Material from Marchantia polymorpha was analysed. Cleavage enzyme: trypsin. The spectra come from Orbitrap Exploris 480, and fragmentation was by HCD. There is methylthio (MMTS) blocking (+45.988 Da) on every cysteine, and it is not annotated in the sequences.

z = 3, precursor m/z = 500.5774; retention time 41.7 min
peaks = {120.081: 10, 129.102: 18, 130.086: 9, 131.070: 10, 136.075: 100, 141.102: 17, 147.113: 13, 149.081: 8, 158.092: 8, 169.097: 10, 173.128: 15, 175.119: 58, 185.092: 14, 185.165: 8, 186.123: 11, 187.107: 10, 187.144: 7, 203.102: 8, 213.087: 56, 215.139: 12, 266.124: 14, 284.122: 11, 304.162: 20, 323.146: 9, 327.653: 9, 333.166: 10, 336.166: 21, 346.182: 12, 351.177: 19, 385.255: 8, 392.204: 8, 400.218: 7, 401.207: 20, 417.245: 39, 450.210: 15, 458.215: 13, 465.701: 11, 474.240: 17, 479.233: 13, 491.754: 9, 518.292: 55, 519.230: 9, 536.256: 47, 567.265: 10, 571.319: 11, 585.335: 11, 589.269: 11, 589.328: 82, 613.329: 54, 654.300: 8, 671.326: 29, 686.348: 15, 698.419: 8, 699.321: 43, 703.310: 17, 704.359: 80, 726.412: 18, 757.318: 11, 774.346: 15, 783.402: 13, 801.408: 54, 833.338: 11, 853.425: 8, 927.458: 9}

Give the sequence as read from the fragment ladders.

For the precursor at m/z 500.5774 in charge state 3+, the neutral mass is 1498.710 Da.

y series, read from the C-terminus, beginning at water plus a proton (19.018):
y1 175.119: +156.101 = R
y2 304.162: +129.043 = E
y3 417.245: +113.083 = L/I
y4 518.292: +101.047 = T
y5 589.328: +71.036 = A
y6 704.359: +115.031 = D
y7 801.408: +97.049 = P
Last y ion to MH+: 698.31 = an open gap

We read the b series from the N-terminus, starting from a proton (1.007):
b? 351.177: +350.170 = an open gap
b? 479.233: +128.056 = Q
b? 536.256: +57.023 = G
b? 699.321: +163.065 = Y

So far the sequence reads [350.170 Da]QGYPDATLER, with masses in place of the unread parts. I and L are not distinguished.

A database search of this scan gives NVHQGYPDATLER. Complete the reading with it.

The gap of 350.170 is NVH, calculated 350.170.
The whole peptide comes to 1498.716 Da, against 1498.710 measured.

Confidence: very high
Peak labels: 136.075: imm. Y, 589.328: y(5), 704.359: y(6), 175.119: y(1), 213.087: int. PD, 518.292: y(4), 801.408: y(7), 536.256: b(5), 699.321: b(6), 417.245: y(3), 671.326: a(6), 401.207: y(7)(2+), 304.162: y(2), 351.177: b(3), 686.348: y(6)-H2O, 185.092: int. PD-CO, 266.124: int. HQ, 479.233: b(4), 783.402: y(7)-H2O, 215.139: int. TL, 186.123: a(2), 284.122: int. PDA, 571.319: y(5)-H2O, 333.166: b(3)-H2O, 519.230: b(5)-NH3, 323.146: int. HQG, 158.092: y(1)-NH3, 654.300: b(12)-H2O(2+), 392.204: y(7)-H2O(2+), 400.218: y(3)-NH3, 187.144: int. TL-CO